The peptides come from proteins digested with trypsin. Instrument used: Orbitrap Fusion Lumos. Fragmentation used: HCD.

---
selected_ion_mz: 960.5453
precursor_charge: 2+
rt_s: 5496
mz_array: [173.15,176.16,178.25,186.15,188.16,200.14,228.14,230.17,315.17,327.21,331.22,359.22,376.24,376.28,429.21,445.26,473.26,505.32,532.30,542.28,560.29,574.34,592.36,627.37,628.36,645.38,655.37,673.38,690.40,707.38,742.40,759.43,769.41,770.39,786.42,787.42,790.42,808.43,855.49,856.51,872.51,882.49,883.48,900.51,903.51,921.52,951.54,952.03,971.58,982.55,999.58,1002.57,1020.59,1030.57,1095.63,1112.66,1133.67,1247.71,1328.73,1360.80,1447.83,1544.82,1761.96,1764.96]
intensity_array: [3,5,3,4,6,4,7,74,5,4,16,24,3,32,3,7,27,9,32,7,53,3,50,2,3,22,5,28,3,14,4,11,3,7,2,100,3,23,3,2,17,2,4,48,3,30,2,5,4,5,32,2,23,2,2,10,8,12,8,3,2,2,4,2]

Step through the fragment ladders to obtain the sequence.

Since the precursor at m/z 960.5453 has charge 2+, its neutral mass is 1919.076 Da.

y series from the C-terminal end, starting value H2O + H+ (19.018):
y1 376.28: +357.26 = K(+229.16)
y2 505.32: +129.04 = E
y3 592.36: +87.04 = S
y4 707.38: +115.02 = D
y5 808.43: +101.05 = T
y6 921.52: +113.09 = L/I
y7 1020.59: +99.07 = V
y8 1133.67: +113.08 = L/I
y9 1247.71: +114.04 = N
y10 1360.80: +113.09 = L/I
y11 1447.83: +87.03 = S
Last y ion to MH+: 472.25 = tentatively D + Q, or E + N, or G + W, after taking off the terminal +229.16, order unknown

We read the b series from the N-terminus, starting from a proton (1.007):
b1 359.22: +358.21 = E with the terminal +229.16
b2 473.26: +114.04 = N
b3 560.29: +87.03 = S
b4 673.38: +113.09 = L/I
b5 787.42: +114.04 = N
b6 900.51: +113.09 = L/I
b7 999.58: +99.07 = V
b8 1112.66: +113.08 = L/I
b10 1328.73: +216.07 = tentatively D + T, or E + S, order unknown
b12 1544.82: +216.09 = tentatively D + T, or E + S, order unknown
Beyond the last b ion, up to the whole peptide (MH+, less water): 357.25 = K(+229.16)

With a calculated mass of 1919.062 Da, (+229.16)-ENSINIVLTDSEK(+229.16) is the matched peptide. These steps cannot tell L from I.

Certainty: 99%
Matched peaks: 787.42 b5 | 230.17 cleaved tag | 560.29 b3 | 592.36 y3 | 900.51 b6 | 999.58 b7 | 532.30 a3 | 376.28 y1 | 921.52 y6 | 673.38 b4 | 473.26 b2 | 359.22 b1 | 1020.59 y7 | 808.43 y5 | 645.38 a4 | 872.51 a6 | 331.22 a1 | 707.38 y4 | 1247.71 y9 | 759.43 a5 | 1112.66 b8 | 505.32 y2 | 1328.73 b10 | 1133.67 y8 | 228.14 IN internal | 770.39 b5-NH3 | 445.26 a2 | 542.28 b3-H2O | 315.17 NSI internal | 982.55 b7-NH3 | 655.37 b4-H2O | 952.03 parent-NH3²⁺ | 200.14 IN-CO internal | 971.58 a7 | 883.48 b6-NH3 | 327.21 NIV internal | 1360.80 y10 | 903.51 y6-H2O | 429.21 NSIN internal | 769.41 b5-H2O | 790.42 y5-H2O | 574.34 y3-H2O | 1002.57 y7-H2O | 1095.63 b8-NH3 | 1447.83 y11 | 1544.82 b12 | 882.49 b6-H2O | 951.54 parent-H2O²⁺